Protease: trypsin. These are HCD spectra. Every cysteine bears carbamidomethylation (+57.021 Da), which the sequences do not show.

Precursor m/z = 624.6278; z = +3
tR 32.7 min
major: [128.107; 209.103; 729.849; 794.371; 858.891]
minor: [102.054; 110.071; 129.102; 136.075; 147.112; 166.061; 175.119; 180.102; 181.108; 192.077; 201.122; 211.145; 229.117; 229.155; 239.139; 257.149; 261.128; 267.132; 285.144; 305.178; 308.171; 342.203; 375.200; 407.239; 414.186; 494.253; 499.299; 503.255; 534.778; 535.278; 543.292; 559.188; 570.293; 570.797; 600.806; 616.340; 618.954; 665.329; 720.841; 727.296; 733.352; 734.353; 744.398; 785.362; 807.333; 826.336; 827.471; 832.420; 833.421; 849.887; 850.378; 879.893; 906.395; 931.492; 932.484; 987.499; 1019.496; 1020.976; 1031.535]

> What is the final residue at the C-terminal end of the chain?
R, arginine.

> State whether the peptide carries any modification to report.
Yes (acetylation on the N-terminus).

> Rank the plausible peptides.
(+42.01)-LEEEEDRGQQLQAER
How sure: 0.99

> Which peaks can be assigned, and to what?
E immonium = 102.054; a1 = 128.107; y1 = 175.119; a2 = 257.149; b2-H2O = 267.132; b2 = 285.144; y3 = 375.200; b3 = 414.186; y4 = 503.255; y9-NH3++ = 534.778; y9++ = 543.292; y10++ = 600.806; y5 = 616.340; parent-NH3+++ = 618.954; y11++ = 665.329; y12-H2O++ = 720.841; y12++ = 729.849; y6 = 744.398; y13-H2O++ = 785.362; y13++ = 794.371; y14-H2O++ = 849.887; y14-NH3++ = 850.378; y14++ = 858.891

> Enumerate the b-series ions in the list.
b2 and b3.

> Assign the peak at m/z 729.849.
m/z 729.849 = y12++; the last 12 residues (EEDRGQQLQAER), charge 2+.

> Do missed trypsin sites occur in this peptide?
Yes, 1: after R7.

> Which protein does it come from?
Myosin-11 (MYH11, P35749), residues 931 to 945.